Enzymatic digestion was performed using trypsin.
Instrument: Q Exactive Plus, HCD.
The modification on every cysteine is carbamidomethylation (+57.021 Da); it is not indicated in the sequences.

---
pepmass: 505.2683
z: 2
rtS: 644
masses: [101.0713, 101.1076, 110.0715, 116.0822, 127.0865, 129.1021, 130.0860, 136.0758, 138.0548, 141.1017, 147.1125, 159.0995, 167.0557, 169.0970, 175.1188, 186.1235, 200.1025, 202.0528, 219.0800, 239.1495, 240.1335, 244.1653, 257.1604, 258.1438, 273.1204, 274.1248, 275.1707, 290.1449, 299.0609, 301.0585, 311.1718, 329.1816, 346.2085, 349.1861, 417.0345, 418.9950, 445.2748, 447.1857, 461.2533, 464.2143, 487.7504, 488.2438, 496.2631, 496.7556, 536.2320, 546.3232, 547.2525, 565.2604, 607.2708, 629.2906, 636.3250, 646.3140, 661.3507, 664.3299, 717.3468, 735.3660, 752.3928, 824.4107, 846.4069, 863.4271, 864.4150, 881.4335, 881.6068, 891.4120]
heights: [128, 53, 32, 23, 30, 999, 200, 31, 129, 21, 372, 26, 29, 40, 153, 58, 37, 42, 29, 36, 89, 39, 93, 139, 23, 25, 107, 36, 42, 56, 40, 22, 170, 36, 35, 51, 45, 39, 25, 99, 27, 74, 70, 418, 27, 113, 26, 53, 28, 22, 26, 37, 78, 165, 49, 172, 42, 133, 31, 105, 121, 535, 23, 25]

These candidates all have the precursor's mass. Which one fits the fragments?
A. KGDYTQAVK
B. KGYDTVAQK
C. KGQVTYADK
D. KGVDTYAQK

KGYDTVAQK (B). How many b and y ions match? 9 for A, 15 for B, 5 for C and 9 for D.

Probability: 99%
Peak annotations: 129.1021: y1-H2O, 881.4335: y8, 496.7556: precursor-NH3++, 147.1125: y1, 130.0860: y1-NH3, 735.3660: b7, 346.2085: y3, 664.3299: b6, 258.1438: y2-NH3, 824.4107: y7, 101.0713: immonium Q, 864.4150: y8-NH3, 546.3232: y5, 275.1707: y2, 863.4271: b8, 464.2143: b4, 257.1604: y2-H2O, 661.3507: y6, 496.2631: precursor-H2O++, 186.1235: b2, 101.1076: a1, 565.2604: b5, 445.2748: y4, 169.0970: b2-NH3, 447.1857: b4-NH3, 646.3140: b6-H2O, 200.1025: internal AQ, 349.1861: b3, 136.0758: immonium Y, 547.2525: b5-H2O, 329.1816: y3-NH3